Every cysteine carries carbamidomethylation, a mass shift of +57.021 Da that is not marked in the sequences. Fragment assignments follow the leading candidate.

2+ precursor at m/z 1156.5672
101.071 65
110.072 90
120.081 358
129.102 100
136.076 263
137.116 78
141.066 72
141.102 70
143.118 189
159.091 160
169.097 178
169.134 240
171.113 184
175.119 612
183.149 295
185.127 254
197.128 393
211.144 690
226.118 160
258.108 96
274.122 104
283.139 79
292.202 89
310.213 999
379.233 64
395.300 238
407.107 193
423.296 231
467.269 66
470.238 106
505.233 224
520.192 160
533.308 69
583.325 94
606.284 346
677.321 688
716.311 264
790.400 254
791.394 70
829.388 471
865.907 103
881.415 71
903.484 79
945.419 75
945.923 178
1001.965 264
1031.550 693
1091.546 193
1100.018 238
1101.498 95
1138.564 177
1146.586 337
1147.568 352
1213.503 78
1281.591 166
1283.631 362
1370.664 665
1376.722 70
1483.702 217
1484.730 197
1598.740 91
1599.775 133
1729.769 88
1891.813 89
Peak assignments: 175.12 y1 +R, 505.23 y5, 606.28 y6 +T, 677.32 y7 +A, 790.40 y8 +I, 903.48 y9 +L, 1031.55 y11 +GA, 1146.59 y12 +D, 1283.63 y13 +H, 1370.66 y14 +S, 945.42 y18²⁺, 1001.97 y19²⁺ +I, 1100.02 y21²⁺ +PV, 211.14 b2 +LP, 310.21 b3 +V, 423.30 b4 +I, 583.33 b5 +C, 829.39 b7 +MD, 1281.59 b11, 292.20 b3-H2O, 183.15 a2, 395.30 a4, 1147.57 precursor-H2O²⁺, 169.13 PV-CO internal, 185.13 AL internal, 197.13 PV internal, 274.12 IC internal, 407.11 CMD internal, 520.19 ICMD internal, 716.31 PVICMD internal, 110.07 H immonium
Call: LPVICMDISHDGALIATGSADR
Estimated probability: 99%
PTMs: only the fixed ones
Molecular formula: C97H162N28O33S2
Monoisotopic mass: 2311.1301 Da
Explained intensity: 71%
Bonds covered: 16 of 21
Source protein: WD repeat-containing protein 3 (WDR3, Q9UNX4)
Position in protein: 592-613
Organism: Homo sapiens
Measured neutral mass: 2311.120 Da
Order not fixed by the main ion series: M6-D7, G12-A13, G18-D21

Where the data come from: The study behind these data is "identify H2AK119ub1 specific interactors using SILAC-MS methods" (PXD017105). Species: Homo sapiens. Sample details: strain: HEK293T; material: nuclear extract pull-down; extract: mononucleosome pull-down, in-gel digest; bait: H2AK119ub1 mononucleosome and unmodified H2A mononucleosome mixed. The digest was prepared with trypsin. Mass spectrometer: Q Exactive. Fragmentation method: HCD.